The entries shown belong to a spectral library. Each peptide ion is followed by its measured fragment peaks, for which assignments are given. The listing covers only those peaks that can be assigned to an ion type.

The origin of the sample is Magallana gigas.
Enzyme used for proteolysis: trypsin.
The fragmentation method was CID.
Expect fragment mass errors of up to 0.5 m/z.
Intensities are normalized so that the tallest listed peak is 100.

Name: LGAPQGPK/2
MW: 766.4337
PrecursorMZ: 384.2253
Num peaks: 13
129.2 3 y1-H2O
171.2 25 b2
224.2 13 b3-H2O
242.1 24 b3
299.3 21 y6++
301.1 8 y3
375.1 85 p-H2O++
467.4 3 b5
524.3 39 b6
525.5 14 b6 M+1
526.4 100 y5
597.4 55 y6
654.4 59 y7
P(correct): 99%